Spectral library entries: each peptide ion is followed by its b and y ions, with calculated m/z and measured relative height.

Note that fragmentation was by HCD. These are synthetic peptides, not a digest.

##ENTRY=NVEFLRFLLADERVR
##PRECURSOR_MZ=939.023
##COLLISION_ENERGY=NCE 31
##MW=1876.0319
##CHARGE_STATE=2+
175.119 15 (y1)
214.119 6 (b2)
274.187 10 (y2)
343.161 6 (b3)
430.288 19 (y3)
490.230 5 (b4)
559.331 100 (y4)
674.358 2 (y5)
745.395 2 (y6)
767.946 22 (y12^2+)
802.433 17 (b13^2+)
851.967 38 (b14^2+)
906.483 5 (b7)
971.563 2 (y8)
1118.632 4 (y9)
1132.651 3 (b9)
1203.688 4 (b10)
1318.715 86 (b11)
1447.758 9 (b12)
1603.859 3 (b13)
$$$$

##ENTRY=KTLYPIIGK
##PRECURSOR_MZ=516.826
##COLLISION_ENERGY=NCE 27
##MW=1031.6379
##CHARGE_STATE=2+
147.113 8 (y1)
204.134 33 (y2)
230.150 10 (b2)
302.179 2 (b5^2+)
317.218 16 (y3)
343.234 4 (b3)
506.297 10 (b4)
527.355 43 (y5)
603.350 2 (b5)
690.419 29 (y6)
716.434 16 (b6)
803.503 53 (y7)
829.518 20 (b7)
886.540 19 (b8)
904.550 100 (y8)
$$$$

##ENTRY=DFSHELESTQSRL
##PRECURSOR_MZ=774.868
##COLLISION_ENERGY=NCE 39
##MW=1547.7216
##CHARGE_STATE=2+
132.102 9 (y1)
263.103 19 (b2)
288.203 6 (y2)
350.135 5 (b3)
375.235 12 (y3)
487.194 32 (b4)
503.294 11 (y4)
600.304 15 (y10^2+)
604.341 14 (y5)
616.236 37 (b5)
643.820 2 (y11^2+)
691.373 64 (y6)
729.320 7 (b6)
820.416 99 (y7)
858.363 5 (b7)
933.500 100 (y8)
1062.543 83 (y9)
1199.601 11 (y10)
1286.634 5 (y11)
$$$$